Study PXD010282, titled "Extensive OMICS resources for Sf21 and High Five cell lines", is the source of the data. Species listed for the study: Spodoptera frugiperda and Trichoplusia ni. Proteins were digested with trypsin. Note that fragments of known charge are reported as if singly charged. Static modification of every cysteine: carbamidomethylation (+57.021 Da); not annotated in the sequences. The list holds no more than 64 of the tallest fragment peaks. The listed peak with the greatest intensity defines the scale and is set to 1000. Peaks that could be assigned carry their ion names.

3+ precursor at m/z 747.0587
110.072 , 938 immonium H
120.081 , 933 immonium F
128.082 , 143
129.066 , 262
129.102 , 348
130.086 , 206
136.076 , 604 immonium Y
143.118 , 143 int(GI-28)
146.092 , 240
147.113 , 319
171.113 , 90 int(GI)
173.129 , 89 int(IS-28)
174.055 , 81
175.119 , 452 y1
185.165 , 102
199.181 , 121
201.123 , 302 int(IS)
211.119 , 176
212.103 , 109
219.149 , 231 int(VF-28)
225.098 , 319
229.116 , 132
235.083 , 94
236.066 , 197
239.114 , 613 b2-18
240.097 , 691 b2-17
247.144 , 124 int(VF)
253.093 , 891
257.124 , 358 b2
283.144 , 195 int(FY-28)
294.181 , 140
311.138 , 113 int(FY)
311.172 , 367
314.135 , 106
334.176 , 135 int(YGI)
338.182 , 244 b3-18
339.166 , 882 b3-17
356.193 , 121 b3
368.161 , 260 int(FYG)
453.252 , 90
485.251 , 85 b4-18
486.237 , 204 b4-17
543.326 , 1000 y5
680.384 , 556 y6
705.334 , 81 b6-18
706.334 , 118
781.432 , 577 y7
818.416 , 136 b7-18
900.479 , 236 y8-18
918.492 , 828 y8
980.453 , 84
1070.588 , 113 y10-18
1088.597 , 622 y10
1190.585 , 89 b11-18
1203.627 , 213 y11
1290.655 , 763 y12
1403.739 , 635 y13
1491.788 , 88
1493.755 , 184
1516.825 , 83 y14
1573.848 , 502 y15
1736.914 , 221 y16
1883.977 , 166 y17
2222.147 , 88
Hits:
1. QQVFYGIISDGIHTHPSALR (high, 99%)
Chemical formula: C101H155N29O29
Monoisotopic mass: 2238.1546 Da
Precursor error: -0.1 ppm
Matched intensity: 75%
Precursor neutral mass: 2238.154 Da